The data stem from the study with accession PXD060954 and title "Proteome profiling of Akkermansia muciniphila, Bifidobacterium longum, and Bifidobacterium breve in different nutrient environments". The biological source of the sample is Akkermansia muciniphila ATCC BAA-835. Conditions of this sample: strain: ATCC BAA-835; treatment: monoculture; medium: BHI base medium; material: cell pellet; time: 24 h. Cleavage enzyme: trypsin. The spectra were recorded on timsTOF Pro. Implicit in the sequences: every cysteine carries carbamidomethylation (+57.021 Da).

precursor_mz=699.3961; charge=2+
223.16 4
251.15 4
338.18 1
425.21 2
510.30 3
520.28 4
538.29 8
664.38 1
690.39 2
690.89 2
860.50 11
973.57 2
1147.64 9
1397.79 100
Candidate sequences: {"HISSLPVQYVVR": "90%"}
Mods: none | Elemental formula: C64H104N18O17 | Monoisotopic mass: 1396.7827 Da | Error: -3.6 ppm | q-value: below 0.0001 | From protein: Peptidase M23 (Amuc_0465, B2UNJ1) | Taxon: Akkermansia muciniphila | Precursor neutral mass: 1396.778 Da | Order not fixed by the main ion series: H1-I2, P6-V7, Q8-R12
What each peak is: 223.16 a2 | 251.15 b2 | 338.18 b3 | 425.21 b4 | 510.30 a5 | 520.28 b5-H2O | 538.29 b5 | 664.38 y5 | 690.39 parent-H2O++ | 690.89 parent-NH3++ | 860.50 y7 | 973.57 y8 | 1147.64 y10 | 1397.79 parent